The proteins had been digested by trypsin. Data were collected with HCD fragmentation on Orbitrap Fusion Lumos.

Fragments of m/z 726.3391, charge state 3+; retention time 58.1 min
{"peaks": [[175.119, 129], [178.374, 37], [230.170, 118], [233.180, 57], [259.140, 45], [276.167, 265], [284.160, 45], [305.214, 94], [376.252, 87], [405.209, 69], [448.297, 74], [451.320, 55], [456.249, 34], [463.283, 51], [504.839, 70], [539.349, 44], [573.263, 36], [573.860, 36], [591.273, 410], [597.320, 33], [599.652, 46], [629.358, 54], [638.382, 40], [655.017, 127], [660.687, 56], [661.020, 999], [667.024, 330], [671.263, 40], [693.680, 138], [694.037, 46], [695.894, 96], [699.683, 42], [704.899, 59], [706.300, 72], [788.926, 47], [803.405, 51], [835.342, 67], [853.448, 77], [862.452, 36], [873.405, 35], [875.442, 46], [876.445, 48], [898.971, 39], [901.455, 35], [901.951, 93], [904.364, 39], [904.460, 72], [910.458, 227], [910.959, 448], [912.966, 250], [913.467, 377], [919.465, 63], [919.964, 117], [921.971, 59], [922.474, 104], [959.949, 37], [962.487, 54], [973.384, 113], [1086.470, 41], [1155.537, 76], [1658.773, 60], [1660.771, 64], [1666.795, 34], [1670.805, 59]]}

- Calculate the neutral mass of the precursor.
  2175.995 Da, from (m/z − 1.00728) × 3.

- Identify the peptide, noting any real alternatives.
  1. [+304.2071]-ASK[+304.2071]IS[+79.9663]S[+79.9663]EDGEETR [0.99]

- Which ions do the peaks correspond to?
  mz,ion
175.119,y1
259.140,y2-NH3
276.167,y2
305.214,whole tag
376.252,b1
405.209,y3
448.297,b3++
463.283,b2
504.839,b4++
539.349,b5-H3PO4++
573.263,y5-H2O
591.273,y5
693.680,precursor-H3PO4+++
706.300,y6
835.342,y7
904.364,y8-H3PO4

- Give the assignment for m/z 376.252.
  The ion b1 gives the peak at m/z 376.252; it corresponds to the first residue (A), charge 1+.

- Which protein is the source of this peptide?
  DENN domain-containing protein 1B (Dennd1b, Q3U1T9), residues 512 to 524; the same sequence is also encoded elsewhere (other genes: 1).

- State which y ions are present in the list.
  y1, y2, y3, y5, y6 and y7.

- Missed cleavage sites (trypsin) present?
  Missed cleavage count: 1; located after K3.